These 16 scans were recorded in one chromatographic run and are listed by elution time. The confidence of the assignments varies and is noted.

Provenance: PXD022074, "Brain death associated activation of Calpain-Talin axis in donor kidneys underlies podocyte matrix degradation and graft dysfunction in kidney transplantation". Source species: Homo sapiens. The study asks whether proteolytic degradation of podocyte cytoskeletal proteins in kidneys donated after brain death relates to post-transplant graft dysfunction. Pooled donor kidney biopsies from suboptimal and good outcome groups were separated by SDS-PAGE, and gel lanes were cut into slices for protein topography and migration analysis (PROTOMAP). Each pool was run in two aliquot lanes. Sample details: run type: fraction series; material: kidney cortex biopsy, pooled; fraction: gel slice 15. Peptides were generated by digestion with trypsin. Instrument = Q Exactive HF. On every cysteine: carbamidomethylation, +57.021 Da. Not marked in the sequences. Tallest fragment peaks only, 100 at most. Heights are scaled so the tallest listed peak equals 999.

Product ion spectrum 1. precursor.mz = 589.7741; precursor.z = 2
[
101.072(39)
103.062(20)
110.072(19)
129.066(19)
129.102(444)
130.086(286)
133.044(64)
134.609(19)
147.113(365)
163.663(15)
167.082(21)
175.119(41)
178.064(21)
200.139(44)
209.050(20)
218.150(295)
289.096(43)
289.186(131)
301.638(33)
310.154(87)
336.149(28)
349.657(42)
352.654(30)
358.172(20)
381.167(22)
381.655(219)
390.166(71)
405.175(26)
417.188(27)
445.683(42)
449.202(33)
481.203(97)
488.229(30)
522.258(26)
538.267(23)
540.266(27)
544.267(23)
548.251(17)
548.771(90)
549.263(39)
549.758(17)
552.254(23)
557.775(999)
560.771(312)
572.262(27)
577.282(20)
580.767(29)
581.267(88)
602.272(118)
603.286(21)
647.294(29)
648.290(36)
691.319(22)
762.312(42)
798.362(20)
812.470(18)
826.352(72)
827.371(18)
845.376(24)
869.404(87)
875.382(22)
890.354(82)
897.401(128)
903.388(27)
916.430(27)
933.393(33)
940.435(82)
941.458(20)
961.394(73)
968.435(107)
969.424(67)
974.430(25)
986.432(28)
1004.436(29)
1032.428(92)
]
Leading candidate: [Acetyl]-RAM[Oxidation]ANCQAAK
Confidence: more likely than not, 75%
Peak assignments: 101.072: imm(Q), 129.102: y1-H2O, 130.086: y1-NH3, 133.044: imm(C(cam)), 147.113: y1, 200.139: y2-H2O, 218.150: y2, 289.186: y3, 301.638: b5(2+), 381.655: b6(2+), 417.188: b3, 445.683: b7(2+), 481.203: b8(2+), 488.229: b4, 557.775: precursor-CH4SO(2+), 577.282: y5, 580.767: precursor-H2O(2+), 581.267: precursor-NH3(2+), 602.272: b5, 691.319: y6, 762.312: b6, 890.354: b7, 897.401: b8-CH4SO, 916.430: y9-CH4SO, 961.394: b8, 968.435: b9-CH4SO, 1004.436: a9, 1032.428: b9

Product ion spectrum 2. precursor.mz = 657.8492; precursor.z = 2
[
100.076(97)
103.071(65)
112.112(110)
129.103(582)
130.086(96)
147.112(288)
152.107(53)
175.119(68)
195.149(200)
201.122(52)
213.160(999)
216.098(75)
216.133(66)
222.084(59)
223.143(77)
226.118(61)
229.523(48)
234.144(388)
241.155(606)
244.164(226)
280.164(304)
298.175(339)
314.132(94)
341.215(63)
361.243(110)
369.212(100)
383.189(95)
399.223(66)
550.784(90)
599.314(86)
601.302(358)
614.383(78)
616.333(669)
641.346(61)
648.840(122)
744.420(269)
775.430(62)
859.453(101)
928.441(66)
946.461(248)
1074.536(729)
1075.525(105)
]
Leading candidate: [Delta:H(2)C(2)]-LTGASDKPGEVSK
Confidence: about even, 40%
Peak assignments: 112.112: a1, 129.103: y1-H2O, 130.086: y1-NH3, 147.112: y1, 213.160: a2, 216.098: GAS internal, 216.133: y2-H2O, 223.143: b2-H2O, 234.144: y2, 241.155: b2, 280.164: b3-H2O, 298.175: b3, 341.215: a4, 369.212: b4, 383.189: PGEV internal, 616.333: y6, 648.840: precursor-H2O(2+), 744.420: y7, 859.453: y8, 1074.536: y11

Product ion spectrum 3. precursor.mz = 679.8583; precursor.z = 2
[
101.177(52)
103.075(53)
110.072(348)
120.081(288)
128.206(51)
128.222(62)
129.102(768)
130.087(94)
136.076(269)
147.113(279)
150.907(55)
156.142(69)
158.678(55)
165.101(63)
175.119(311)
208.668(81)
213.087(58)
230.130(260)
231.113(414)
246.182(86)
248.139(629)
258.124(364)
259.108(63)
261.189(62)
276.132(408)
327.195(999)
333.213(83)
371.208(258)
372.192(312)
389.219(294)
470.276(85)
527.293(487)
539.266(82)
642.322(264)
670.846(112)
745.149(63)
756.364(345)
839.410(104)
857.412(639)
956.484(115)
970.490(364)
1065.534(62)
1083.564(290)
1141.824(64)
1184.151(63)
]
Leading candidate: QFLLTNN[Deamidated]GHSVK
Confidence: almost certain, 99%
Formula: C60H95N17O19; Share of listed intensity explained: 64%; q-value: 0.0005
Peak assignments: 110.072: imm(H), 120.081: imm(F), 129.102: y1-H2O, 130.087: y1-NH3, 147.113: y1, 246.182: y2, 248.139: a2, 258.124: b2-H2O, 259.108: b2-NH3, 276.132: b2, 333.213: y3, 371.208: b3-H2O, 372.192: b3-NH3, 389.219: b3, 470.276: y4, 527.293: y5, 642.322: y6, 670.846: precursor-H2O(2+), 756.364: y7, 857.412: y8, 970.490: y9

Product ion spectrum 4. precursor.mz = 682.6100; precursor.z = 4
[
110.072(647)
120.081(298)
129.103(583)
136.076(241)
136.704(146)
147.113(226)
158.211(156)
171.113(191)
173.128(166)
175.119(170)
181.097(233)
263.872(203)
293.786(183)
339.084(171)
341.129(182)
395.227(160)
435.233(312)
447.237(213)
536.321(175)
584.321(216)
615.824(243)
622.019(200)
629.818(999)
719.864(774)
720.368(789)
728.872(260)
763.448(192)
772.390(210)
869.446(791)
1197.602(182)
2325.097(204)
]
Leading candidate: RILSHGVTSFCPTLVTSPPEVYHK with an M+2 precursor
Confidence: highly likely, 90%
Formula: C123H193N33O35S; Share of listed intensity explained: 69%; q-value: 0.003
Peak assignments: 110.072: imm(H), 120.081: imm(F), 129.103: y1-H2O, 136.076: imm(Y), 147.113: y1, 435.233: y7(2+), 447.237: y3, 629.818: b11(2+), 719.864: b13-H2O(2+), 720.368: b13-NH3(2+), 728.872: b13(2+), 763.448: b7, 772.390: y6, 869.446: y7, 2325.097: y21-H2O

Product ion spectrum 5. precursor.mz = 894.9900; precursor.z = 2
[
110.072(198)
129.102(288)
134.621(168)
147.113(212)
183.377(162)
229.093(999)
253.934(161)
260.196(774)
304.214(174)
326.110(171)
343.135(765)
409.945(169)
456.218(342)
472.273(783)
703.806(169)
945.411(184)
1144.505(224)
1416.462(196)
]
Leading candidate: NNNLAVTSKFNIPDLK with an M+1 precursor
Confidence: highly likely, 90%
Formula: C79H130N22O25; Share of listed intensity explained: 71%; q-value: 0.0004
Peak assignments: 129.102: y1-H2O, 147.113: y1, 229.093: b2, 260.196: y2, 326.110: b3-NH3, 343.135: b3, 456.218: b4, 472.273: y4

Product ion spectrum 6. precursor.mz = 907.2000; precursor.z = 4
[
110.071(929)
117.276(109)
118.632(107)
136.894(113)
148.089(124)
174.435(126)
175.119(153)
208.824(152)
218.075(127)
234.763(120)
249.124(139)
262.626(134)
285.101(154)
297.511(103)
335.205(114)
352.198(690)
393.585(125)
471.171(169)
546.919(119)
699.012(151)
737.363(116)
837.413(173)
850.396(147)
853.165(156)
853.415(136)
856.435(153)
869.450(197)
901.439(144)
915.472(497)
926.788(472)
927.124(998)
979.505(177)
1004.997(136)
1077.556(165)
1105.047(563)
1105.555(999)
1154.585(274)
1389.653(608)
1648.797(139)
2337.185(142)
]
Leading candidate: TIHM[Oxidation]TFVPDEEVGGHQGMELFVQRPEFHALR with an M+2 precursor
Confidence: highly likely, 90%
Formula: C161H243N45O47S2; Share of listed intensity explained: 69%; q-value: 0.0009
Peak assignments: 110.071: imm(H), 175.119: y1, 249.124: TF internal, 285.101: HM[Oxidation] internal, 352.198: b3, 471.171: PDEE internal, 699.012: y17(3+), 869.450: y7, 915.472: y15(2+), 926.788: y24(3+), 927.124: y24(3+) 13C, 979.505: y16(2+), 1105.047: y19(2+), 1105.555: y19(2+) 13C, 1154.585: y20(2+), 1389.653: y24(2+)

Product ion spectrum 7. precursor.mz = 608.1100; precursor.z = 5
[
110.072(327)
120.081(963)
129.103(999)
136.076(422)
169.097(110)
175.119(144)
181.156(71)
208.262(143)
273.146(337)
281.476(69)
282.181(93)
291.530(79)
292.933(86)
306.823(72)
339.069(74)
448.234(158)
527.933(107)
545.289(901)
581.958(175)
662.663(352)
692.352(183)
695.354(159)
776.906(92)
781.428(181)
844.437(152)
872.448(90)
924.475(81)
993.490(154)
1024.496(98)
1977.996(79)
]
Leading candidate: RKPQIICYPETGHYIEPPYFPLCR with an M+2 precursor
Confidence: highly likely, 90%
Formula: C140H208N36O36S2; Share of listed intensity explained: 60%; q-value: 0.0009
Peak assignments: 110.072: imm(H), 120.081: imm(F), 136.076: imm(Y), 175.119: y1, 273.146: y4(2+), 448.234: y3, 545.289: y4, 581.958: b14(3+), 662.663: b16(3+), 692.352: y5, 872.448: b14(2+), 993.490: b16(2+)

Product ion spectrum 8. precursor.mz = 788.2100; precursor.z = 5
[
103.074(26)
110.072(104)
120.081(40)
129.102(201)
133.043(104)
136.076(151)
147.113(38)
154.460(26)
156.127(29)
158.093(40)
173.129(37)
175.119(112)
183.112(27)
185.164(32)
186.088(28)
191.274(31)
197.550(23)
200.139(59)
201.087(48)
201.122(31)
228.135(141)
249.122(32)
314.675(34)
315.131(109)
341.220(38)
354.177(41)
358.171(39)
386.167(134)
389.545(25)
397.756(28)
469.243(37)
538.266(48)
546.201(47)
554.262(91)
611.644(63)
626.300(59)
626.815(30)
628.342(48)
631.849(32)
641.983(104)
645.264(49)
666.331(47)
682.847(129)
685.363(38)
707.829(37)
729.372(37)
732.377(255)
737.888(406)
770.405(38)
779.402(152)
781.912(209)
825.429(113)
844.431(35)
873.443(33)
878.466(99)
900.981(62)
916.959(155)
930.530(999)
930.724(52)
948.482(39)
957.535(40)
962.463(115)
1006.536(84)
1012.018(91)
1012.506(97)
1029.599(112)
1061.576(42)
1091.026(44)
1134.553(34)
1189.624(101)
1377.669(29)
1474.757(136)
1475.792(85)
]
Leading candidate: LGEAGIKNESHDIVVSNCVINLVPDKQQVLQEAYR with an M+1 precursor
Confidence: highly likely, 85%
Formula: C170H279N49O56S; Share of listed intensity explained: 50%; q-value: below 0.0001
Peak assignments: 110.072: imm(H), 133.043: imm(C(cam)), 136.076: imm(Y), 158.093: y1-NH3, 175.119: y1, 200.139: IN-CO internal, 201.087: EA internal, 228.135: IN internal, 315.131: GEAG internal, 341.220: INL internal, 469.243: PDKQ internal, 538.266: y4, 626.300: b12(2+), 631.849: y10(2+), 641.983: b18(3+), 666.331: y5, 682.847: b13(2+), 729.372: y12-NH3(2+), 732.377: b14(2+), 737.888: y12(2+), 779.402: y6, 781.912: b15(2+), 825.429: b16(2+), 873.443: b17-H2O(2+), 878.466: y7, 900.981: y15(2+), 957.535: y16(2+), 962.463: b18(2+), 1006.536: y8, 1012.018: b19(2+), 1474.757: y12

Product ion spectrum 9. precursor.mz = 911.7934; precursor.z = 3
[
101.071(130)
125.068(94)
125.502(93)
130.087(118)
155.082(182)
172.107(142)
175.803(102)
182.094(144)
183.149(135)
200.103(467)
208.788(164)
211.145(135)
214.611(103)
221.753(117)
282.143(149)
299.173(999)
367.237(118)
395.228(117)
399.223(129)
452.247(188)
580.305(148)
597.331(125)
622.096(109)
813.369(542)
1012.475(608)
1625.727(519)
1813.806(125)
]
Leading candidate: none found

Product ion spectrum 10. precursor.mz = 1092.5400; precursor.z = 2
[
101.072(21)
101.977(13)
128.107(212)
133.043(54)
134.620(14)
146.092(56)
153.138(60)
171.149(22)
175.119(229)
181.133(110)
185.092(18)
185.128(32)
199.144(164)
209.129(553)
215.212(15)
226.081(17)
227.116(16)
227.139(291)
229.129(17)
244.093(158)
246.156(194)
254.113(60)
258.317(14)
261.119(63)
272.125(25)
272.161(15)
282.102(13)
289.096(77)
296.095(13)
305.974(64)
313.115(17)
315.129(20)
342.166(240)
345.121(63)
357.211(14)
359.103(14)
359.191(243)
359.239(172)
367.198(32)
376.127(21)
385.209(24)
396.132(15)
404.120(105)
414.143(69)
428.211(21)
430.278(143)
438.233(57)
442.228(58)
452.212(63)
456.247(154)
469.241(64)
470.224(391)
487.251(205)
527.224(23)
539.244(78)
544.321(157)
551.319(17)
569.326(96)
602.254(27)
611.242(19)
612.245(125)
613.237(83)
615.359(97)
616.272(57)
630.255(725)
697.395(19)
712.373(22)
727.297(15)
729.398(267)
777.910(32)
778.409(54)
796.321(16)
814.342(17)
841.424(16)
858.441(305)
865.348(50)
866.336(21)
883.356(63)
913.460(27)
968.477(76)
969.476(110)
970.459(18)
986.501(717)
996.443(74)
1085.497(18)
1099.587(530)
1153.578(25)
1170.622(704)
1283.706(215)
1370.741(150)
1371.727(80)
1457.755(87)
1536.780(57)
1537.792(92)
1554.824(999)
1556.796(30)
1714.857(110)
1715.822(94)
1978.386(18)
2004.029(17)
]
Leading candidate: [Acetyl]-IADQCPSSLAIQENANALAR
Confidence: more likely than not, 80%
Peak assignments: 101.072: imm(Q), 128.107: a1, 133.043: imm(C(cam)), 175.119: y1, 185.092: PS internal, 185.128: LA internal, 199.144: a2, 209.129: b2-H2O, 227.139: b2, 229.129: y2-NH3, 244.093: DQ internal, 246.156: y2, 254.113: PSS-H2O internal, 272.125: PSS internal, 272.161: SLA internal, 289.096: QC internal, 315.129: ADQ internal, 342.166: b3, 345.121: CPS internal, 359.191: SSLA internal, 359.239: y3, 385.209: PSSL internal, 430.278: y4, 442.228: a4, 452.212: b4-H2O, 456.247: PSSLA internal, 470.224: b4, 544.321: y5, 569.326: PSSLAI internal, 612.245: b5-H2O, 615.359: y6, 630.255: b5, 712.373: y7-NH3, 729.398: y7, 777.910: y15(2+), 778.409: y15(2+) 13C, 796.321: b7-H2O, 814.342: b7, 841.424: y8-NH3, 858.441: y8, 883.356: b8-H2O, 969.476: y9-NH3, 970.459: y18-H2O(2+), 986.501: y9, 996.443: b9-H2O, 1085.497: b10, 1099.587: y10, 1170.622: y11, 1283.706: y12, 1370.741: y13, 1457.755: y14, 1537.792: y15-NH3, 1554.824: y15, 1714.857: y16

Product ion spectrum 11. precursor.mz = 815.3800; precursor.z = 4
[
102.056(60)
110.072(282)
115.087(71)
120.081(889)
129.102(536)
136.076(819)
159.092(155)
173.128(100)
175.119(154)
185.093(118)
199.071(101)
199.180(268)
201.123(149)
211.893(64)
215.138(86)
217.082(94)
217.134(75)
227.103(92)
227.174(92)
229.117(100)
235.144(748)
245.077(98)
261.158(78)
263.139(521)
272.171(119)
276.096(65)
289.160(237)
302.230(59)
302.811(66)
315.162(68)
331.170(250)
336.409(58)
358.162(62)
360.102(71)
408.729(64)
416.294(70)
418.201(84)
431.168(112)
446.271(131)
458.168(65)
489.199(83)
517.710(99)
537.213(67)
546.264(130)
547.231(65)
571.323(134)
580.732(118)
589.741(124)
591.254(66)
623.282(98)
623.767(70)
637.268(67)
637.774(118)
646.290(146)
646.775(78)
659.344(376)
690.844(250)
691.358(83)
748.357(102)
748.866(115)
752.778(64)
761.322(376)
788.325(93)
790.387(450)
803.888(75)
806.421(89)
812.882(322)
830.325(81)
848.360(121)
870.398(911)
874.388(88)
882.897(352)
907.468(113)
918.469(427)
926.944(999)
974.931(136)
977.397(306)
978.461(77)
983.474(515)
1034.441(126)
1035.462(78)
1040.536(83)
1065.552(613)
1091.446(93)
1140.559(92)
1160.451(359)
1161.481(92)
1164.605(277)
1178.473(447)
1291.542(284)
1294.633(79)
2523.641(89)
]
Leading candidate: SSRPSMDSEGGSLLLDEDSEVFKMLQENR with an M+2 precursor
Confidence: almost certain, 99%
Formula: C134H218N38O52S2; Share of listed intensity explained: 64%; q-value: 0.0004
Peak assignments: 102.056: imm(E), 120.081: imm(F), 173.128: SL-CO internal, 175.119: y1, 185.093: PS internal, 199.071: SE-H2O internal, 199.180: LL-CO internal, 201.123: SL internal, 217.082: SE internal, 227.174: LL internal, 229.117: LD internal, 245.077: DE internal, 289.160: y2, 315.162: GGSL internal, 331.170: b3, 358.162: LDE internal, 360.102: DED internal, 418.201: y3, 489.199: b9(2+), 517.710: b10(2+), 537.213: b11-H2O(2+), 546.264: y4, 580.732: b12-H2O(2+), 589.741: b12(2+), 637.268: b13-H2O(2+), 637.774: b13-NH3(2+), 646.290: b6, 659.344: y5, 690.844: y11(2+), 748.357: y12(2+), 761.322: b7, 790.387: y6, 803.888: y13-H2O(2+), 812.882: y13(2+), 848.360: b8, 870.398: y14(2+), 918.469: y7, 926.944: y15(2+), 977.397: b9, 983.474: y16(2+), 1034.441: b10, 1065.552: y8, 1091.446: b11, 1140.559: y20(2+), 1160.451: b12-H2O, 1164.605: y9, 1178.473: b12, 1291.542: b13

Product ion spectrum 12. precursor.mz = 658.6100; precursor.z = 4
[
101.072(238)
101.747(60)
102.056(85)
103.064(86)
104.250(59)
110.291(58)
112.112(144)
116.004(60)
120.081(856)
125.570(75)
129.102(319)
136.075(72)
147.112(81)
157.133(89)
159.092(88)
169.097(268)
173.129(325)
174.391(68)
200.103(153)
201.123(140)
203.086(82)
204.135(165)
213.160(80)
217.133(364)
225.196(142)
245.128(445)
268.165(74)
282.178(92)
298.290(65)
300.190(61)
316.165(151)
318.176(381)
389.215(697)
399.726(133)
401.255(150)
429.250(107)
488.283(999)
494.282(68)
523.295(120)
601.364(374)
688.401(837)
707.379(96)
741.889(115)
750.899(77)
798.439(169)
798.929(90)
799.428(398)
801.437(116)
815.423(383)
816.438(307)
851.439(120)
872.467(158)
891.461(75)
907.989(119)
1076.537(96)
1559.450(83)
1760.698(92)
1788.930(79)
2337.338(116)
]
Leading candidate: FPALTQEQKKELSEIAQSIVANGK with an M+2 precursor
Confidence: highly likely, 95%
Formula: C116H193N31O38; Share of listed intensity explained: 75%; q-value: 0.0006
Peak assignments: 101.072: imm(Q), 102.056: imm(E), 120.081: imm(F), 129.102: y1-H2O, 147.112: y1, 169.097: PA internal, 173.129: LS-CO internal, 200.103: AQ internal, 201.123: LS internal, 204.135: y2, 213.160: IV internal, 217.133: a2, 245.128: b2, 282.178: PAL internal, 300.190: SIV internal, 316.165: b3, 318.176: y3, 389.215: y4, 399.726: y8-H2O(2+), 401.255: a4, 429.250: b4, 488.283: y5, 601.364: y6, 688.401: y7, 707.379: b12(2+), 741.889: b13-H2O(2+), 750.899: b13(2+), 798.439: y8-H2O, 799.428: y8-NH3, 815.423: b14(2+)

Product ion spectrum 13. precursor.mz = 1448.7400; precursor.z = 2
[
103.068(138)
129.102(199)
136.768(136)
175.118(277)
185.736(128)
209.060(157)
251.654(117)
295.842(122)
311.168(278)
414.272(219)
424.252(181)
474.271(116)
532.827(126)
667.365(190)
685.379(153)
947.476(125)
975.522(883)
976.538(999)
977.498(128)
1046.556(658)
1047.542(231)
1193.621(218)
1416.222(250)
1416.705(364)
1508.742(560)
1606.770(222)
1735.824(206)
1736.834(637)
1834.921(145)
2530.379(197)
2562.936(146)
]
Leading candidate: AGLSLKDM[Oxidation]DLVEVN[Deamidated]EAFAPQYLAVER with an M+1 precursor
Confidence: about even, 50%
Not ruled out: AGLSLKDM[Oxidation]DLVEVNEAFAPQYLAVER with an M+2 precursor (about even, 40%)
Deamidation and a 13C precursor both add about 1 Da.
Peak assignments (best match): 175.118: y1, 311.168: b4-H2O, 424.252: b5-H2O, 474.271: y4, 667.365: b7-H2O, 685.379: b7, 975.522: y8, 1046.556: y9, 1193.621: y10, 1416.222: precursor-CH4SO(2+), 1508.742: y13, 1736.834: y15

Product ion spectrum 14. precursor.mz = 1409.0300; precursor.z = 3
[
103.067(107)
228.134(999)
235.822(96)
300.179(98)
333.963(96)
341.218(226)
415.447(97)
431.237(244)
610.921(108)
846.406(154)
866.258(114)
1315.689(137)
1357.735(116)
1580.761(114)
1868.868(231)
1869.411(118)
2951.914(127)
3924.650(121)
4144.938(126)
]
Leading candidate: LNLFTTDEEEEQAALTRPEELSYEVINIQATQDQQR with an M+3 precursor
Confidence: less likely, 35%
Not ruled out: LNLFTTDEEEEQAALTRPEELSYEVIN[Deamidated]IQATQDQQR with an M+2 precursor (less likely, 15%); LNLFTTDEEEEQAALTRPEELSYEVINIQ[Deamidated]ATQDQQR with an M+2 precursor (less likely, 5%)
Deamidation and a 13C precursor both add about 1 Da.
Peak assignments (best match): 228.134: b2, 341.218: b3, 431.237: y3, 846.406: y7

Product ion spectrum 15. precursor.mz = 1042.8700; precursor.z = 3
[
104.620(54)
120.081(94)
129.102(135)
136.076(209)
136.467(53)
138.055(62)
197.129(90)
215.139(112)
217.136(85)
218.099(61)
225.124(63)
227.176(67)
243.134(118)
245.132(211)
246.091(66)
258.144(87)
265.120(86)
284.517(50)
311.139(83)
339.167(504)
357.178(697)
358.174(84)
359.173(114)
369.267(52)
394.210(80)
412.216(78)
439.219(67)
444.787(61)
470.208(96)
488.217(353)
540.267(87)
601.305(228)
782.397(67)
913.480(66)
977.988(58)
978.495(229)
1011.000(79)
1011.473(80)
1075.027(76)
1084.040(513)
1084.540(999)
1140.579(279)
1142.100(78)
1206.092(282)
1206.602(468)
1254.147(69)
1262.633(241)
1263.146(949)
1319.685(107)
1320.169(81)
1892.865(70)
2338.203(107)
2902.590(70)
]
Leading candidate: ELNMIIMLPDETTDLRTVEKELTYEK with an M+2 precursor
Confidence: highly likely, 90%
Formula: C136H226N32O47S2; Share of listed intensity explained: 83%; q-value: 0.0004
Peak assignments: 129.102: y1-H2O, 136.076: imm(Y), 215.139: a2, 217.136: MI-CO internal, 225.124: b2-H2O, 227.176: II internal, 243.134: b2, 245.132: MI internal, 246.091: NM internal, 258.144: y2-H2O, 265.120: TY internal, 339.167: b3-H2O, 357.178: b3, 359.173: LNM internal, 439.219: y3, 470.208: b4-H2O, 488.217: b4, 540.267: y4, 601.305: b5, 782.397: y6, 913.480: y15(2+), 977.988: y16(2+), 978.495: y16(2+) 13C, 1075.027: y18-H2O(2+), 1084.040: y18(2+), 1084.540: y18(2+) 13C, 1140.579: y19(2+), 1206.092: y20(2+), 1206.602: y20(2+) 13C, 1254.147: y21-NH3(2+), 1262.633: y21(2+), 1263.146: y21(2+) 13C

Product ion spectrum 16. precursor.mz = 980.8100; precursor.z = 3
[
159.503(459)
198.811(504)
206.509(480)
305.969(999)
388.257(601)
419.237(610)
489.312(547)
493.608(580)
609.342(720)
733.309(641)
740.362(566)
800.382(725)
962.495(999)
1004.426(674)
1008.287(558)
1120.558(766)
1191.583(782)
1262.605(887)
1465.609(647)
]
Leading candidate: EYDEETVRWADAVIAAGGDGTMLLAASK with an M+1 precursor
Confidence: about even, 60%
Peak assignments: 733.309: b12(2+), 1004.426: b8-H2O, 1120.558: y12, 1191.583: y13, 1465.609: b12